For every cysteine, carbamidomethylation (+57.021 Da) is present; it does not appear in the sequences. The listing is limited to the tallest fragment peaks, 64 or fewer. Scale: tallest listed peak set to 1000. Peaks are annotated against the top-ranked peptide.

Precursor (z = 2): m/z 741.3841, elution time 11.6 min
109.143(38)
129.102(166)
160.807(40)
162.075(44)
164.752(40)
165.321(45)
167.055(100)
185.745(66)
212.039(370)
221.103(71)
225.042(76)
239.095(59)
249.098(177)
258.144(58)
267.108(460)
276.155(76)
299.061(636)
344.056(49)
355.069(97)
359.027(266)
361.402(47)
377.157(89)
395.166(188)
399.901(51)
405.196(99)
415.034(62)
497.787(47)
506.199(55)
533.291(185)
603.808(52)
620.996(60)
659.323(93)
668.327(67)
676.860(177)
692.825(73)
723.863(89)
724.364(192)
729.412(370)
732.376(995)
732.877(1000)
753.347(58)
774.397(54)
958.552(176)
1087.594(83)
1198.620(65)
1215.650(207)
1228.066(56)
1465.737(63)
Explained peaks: 732.877 prec-H2O^2+ isotope, 732.376 prec-H2O^2+, 267.108 b(2), 729.412 y(6), 1215.650 y(10), 395.166 b(3), 533.291 y(4), 676.860 y(11)^2+, 249.098 b(2)-H2O, 958.552 y(8), 129.102 y(1)-H2O, 405.196 y(3), 659.323 b(11)-H2O^2+, 377.157 b(3)-H2O, 1087.594 y(9), 276.155 y(2), 668.327 b(11)^2+, 1198.620 y(10)-NH3, 258.144 y(2)-H2O, 753.347 b(6), 506.199 b(4)-H2O, 603.808 b(10)^2+
Possible identities:
* EHQETKPVKEEK: very strong, 99%
Precursor error: +1.0 ppm
Matched intensity: 64%
Bonds covered: 9 of 11
Species: Homo sapiens
Residues whose order the peaks leave open: T5-K6, P7-V8

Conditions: Sampled organism(s): Homo sapiens. The sample: strain: HEK293T; material: cells. Protease for the digest: trypsin. These are HCD spectra.